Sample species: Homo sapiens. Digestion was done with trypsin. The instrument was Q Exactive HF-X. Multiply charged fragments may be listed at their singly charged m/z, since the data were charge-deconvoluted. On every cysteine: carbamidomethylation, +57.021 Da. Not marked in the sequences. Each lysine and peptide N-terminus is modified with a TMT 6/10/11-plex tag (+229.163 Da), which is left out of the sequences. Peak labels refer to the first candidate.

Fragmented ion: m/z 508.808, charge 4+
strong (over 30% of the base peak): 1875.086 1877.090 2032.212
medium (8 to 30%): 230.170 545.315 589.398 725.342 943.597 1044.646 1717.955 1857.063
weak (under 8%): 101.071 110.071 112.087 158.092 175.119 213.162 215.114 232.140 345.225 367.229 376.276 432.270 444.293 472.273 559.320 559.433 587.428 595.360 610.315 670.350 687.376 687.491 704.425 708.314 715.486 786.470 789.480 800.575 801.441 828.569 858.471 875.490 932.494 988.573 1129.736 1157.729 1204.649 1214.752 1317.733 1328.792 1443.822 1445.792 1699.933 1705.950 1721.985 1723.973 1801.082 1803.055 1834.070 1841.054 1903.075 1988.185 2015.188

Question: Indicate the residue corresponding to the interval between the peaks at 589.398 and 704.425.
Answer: The observed gap, 115.027, agrees with the residue mass of aspartate (D), 115.027.

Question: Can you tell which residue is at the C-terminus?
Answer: The residue is arginine (R).

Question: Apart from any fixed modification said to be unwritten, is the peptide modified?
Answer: None to report.

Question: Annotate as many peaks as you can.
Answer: 175.119 y1 +R | 232.140 y2 +G | 589.398 y3 +K | 704.425 y4 +D | 875.490 y6 +GN | 988.573 y7 +L | 545.315 y8++ +T | 1204.649 y9 +D | 1317.733 y10 +L | 1445.792 y11 +Q | 587.428 b1 +K | 715.486 b2 +Q | 828.569 b3 +L | 943.597 b4 +D | 1044.646 b5 +T | 1157.729 b6 +L | 1214.752 b7 +G | 1328.792 b8 +N | 1443.822 b9 +D | 1801.082 b10 +K | 158.092 y1-NH3 | 215.114 y2-NH3 | 801.441 y5-NH3 | 858.471 y6-NH3 | 559.433 a1 | 687.491 a2 | 800.575 a3 | 1129.736 a6 | 2032.212 p | 101.071 immonium Q | 112.087 immonium R-NH3 | 230.170 cleaved tag

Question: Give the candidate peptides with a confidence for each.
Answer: KQLDTLGNDKGR
Reliability: 0.99
Other contenders: -